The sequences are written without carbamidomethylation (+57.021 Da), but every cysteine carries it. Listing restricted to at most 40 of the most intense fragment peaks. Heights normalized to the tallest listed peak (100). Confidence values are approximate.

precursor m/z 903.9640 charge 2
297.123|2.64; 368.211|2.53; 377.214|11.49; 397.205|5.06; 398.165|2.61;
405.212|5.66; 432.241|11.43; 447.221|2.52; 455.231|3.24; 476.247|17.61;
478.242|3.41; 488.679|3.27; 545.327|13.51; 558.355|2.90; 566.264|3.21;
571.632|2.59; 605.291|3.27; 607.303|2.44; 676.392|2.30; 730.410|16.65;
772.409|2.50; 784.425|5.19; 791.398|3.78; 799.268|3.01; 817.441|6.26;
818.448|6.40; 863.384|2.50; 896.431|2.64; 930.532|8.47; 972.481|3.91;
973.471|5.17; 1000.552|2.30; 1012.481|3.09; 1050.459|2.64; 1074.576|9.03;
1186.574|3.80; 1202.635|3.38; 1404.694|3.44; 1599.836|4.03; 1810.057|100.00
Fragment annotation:
377.214 → a4+
397.205 → internal PVAE
405.212 → b4+
432.241 → y4+
476.247 → b5+
545.327 → y5+
605.291 → b6+
730.410 → y7+
817.441 → y8+
818.448 → y8+ isotope
930.532 → y9+
972.481 → b10-H2O+
1074.576 → y11+
1202.635 → y12+
Candidate peptides:
  [Gln->pyro-Glu]-QPPVAEQGSLSGQLPSTK (confident)
Mods: cyclisation to pyroglutamate on the N-terminus | Formula: C78H127N21O28 | Monoisotopic mass: 1805.9159 Da | Precursor error: -1.4 ppm | Share of listed intensity explained: 41% | Backbone bonds with an ion: 9 of 17 | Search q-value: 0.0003 | From protein: Actin-like 11 (Actl11, Q9D5V1) | Residues: 654-671 | Measured neutral mass: 1805.913 Da | Stretches of unproven order: Q1-V4, G8-S9, G12-Q13, P15-K18

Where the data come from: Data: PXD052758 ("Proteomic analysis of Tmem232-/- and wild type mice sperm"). Material from Mus musculus was analysed. The sample: material: sperm from caudal epididymis; time: 8 weeks old; multiplexed genotypes: Tmem232 knockout and wild type. The digest was prepared with trypsin. Instrument = timsTOF Pro. Where isotope peaks gave a fragment's charge, it was converted to its singly charged m/z.